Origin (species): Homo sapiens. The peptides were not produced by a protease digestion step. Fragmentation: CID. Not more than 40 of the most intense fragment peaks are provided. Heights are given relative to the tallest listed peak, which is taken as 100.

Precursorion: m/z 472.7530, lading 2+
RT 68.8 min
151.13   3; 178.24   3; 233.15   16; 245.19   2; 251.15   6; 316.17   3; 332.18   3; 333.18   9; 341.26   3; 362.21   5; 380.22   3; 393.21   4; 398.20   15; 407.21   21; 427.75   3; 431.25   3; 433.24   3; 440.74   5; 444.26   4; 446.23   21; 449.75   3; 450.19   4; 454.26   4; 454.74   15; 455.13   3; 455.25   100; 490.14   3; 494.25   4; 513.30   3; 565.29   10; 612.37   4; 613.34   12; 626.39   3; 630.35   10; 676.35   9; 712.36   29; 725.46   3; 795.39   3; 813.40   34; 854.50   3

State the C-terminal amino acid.
Leucine or isoleucine, written L/I.

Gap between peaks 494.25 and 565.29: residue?
The spacing comes out at 71.04. That corresponds to alanine (A), residue mass 71.04.

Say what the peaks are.
813.40 (b7) | 712.36 (b6) | 407.21 (b7++) | 233.15 (y2) | 398.20 (b7-H2O++) | 565.29 (b5) | 676.35 (y6-H2O) | 251.15 (b2) | 362.21 (y3-H2O) | 494.25 (b4) | 380.22 (y3) | 795.39 (b7-H2O) | 433.24 (y4-H2O)

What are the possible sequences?
LHGWAFTL, probability 0.99
Likely interfering peptide: ALISQVLEA, 2+, precursor 472.28. Ions: 332.18 (y3) | 431.25 (y4) | 513.30 (b5) | 612.37 (b6) | 725.46 (b7) | 854.50 (b8)